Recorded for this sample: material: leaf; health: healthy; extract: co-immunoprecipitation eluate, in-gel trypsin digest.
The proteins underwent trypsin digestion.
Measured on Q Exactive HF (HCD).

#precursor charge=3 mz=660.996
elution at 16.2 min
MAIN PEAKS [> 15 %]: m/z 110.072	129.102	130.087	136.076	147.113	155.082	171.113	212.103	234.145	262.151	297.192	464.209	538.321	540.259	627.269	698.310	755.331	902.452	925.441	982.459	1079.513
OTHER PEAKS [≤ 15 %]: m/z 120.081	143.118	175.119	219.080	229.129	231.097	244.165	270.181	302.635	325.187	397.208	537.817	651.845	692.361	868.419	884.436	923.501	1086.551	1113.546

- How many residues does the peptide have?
  19 residues long.

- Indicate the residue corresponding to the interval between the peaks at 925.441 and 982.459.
  Spacing 57.018 -> glycine (G), residue mass 57.021.

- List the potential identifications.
  AKHYLSMAPGGLGAYSDSR, 98%

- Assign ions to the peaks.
  H immonium 110.072, Y immonium 136.076, int GL-28 143.118, int PG 155.082, int GL 171.113, y1 175.119, int PGG 212.103, int SM 219.080, y2 262.151, int PGGL 325.187, y4 464.209, y11^2 540.259, y5 627.269, y6 698.310, y7 755.331, y8 868.419, b8-18 884.436, b8 902.452, y9 925.441, y10 982.459, y11 1079.513, b11 1113.546

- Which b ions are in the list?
  b8 and b11.

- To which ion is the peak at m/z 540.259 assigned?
  That's y11^2 at m/z 540.259, in other words the last 11 residues (PGGLGAYSDSR), charge 2+.